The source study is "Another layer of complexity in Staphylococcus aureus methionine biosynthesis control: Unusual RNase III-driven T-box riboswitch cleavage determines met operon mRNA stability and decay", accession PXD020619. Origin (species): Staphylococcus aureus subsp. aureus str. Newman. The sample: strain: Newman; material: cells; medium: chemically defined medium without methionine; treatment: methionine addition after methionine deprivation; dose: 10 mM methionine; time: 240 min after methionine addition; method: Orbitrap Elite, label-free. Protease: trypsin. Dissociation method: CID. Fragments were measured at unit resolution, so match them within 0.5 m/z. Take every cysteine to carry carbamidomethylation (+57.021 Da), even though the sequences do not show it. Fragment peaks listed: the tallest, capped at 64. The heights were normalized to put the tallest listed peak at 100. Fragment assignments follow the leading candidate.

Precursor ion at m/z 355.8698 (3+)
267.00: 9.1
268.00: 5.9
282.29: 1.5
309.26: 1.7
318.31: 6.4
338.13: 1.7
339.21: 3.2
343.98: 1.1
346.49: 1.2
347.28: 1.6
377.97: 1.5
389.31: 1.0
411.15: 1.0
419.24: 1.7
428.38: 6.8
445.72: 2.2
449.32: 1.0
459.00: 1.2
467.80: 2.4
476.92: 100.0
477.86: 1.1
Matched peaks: y7(2+) (428.38) | y8(2+) (476.92) | y8(3+) (318.31) | b6(2+) (339.21) | y8-H2O(2+) (467.80)
Call: IPTHVEIEK (prob. 99%)
Modifications: none; Molecular formula: C48H80N12O15; Theoretical neutral mass: 1064.5866 Da; Error: +0.9 ppm; Bonds covered: 3 of 8; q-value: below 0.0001; Measured neutral mass: 1064.588 Da; Stretches of unproven order: T3-E6, I7-K9